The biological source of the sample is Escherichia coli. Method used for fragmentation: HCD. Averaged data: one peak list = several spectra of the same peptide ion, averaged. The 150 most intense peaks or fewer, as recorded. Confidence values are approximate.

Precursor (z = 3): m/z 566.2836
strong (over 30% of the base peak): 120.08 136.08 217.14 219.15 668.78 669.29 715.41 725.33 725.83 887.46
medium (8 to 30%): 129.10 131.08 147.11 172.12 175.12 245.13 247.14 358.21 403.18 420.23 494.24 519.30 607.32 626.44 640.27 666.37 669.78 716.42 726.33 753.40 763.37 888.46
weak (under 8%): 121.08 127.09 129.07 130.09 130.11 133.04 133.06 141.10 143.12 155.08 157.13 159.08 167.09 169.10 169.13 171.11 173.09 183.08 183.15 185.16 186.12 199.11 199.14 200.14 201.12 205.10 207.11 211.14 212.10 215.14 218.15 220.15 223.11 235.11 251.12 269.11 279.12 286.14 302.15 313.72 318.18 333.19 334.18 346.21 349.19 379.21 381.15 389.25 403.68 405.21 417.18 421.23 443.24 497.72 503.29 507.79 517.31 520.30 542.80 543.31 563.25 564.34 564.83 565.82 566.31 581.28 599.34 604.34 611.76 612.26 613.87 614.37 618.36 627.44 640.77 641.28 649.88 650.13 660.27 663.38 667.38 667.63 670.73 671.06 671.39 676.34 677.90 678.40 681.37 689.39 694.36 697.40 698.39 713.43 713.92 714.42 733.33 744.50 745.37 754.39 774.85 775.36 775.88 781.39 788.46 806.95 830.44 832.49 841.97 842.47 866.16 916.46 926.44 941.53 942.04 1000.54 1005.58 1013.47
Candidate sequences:
1. [Carbamidomethyl]-IAHDISSYSFVAMAK (confidence 0.65)
2. IAH[Carbamidomethyl]DISSYSFVAMAK (confidence 0.30)
From protein: Enoyl-[acyl-carrier-protein] reductase [NADH] FabI (fabI, P0AEK4) | Taxon: Escherichia coli
Matched peaks (first sequence):
  120.08 immonium F
  121.08 immonium F isotope
  129.10 y1-H2O
  130.09 y1-NH3
  130.11 y1-H2O isotope
  136.08 immonium Y
  143.12 a1
  147.11 y1
  171.11 b1
  200.14 y2-H2O
  201.12 y2-NH3
  218.15 y2
  302.15 VAM internal
  318.18 FVA internal
  334.18 SFV internal
  349.19 y3
  379.21 b3
  403.18 DISS internal
  405.21 SFVA internal
  420.23 y4
  421.23 y4 isotope
  494.24 b4
  519.30 y5
  520.30 y5 isotope
  607.32 b5
  666.37 y6
  667.38 y6 isotope
  676.34 b6-H2O
  694.36 b6
  753.40 y7
  754.39 y7 isotope
  763.37 b7-H2O
  775.88 b14++
  781.39 b7
  916.46 y8
  926.44 b8-H2O
  1013.47 b9-H2O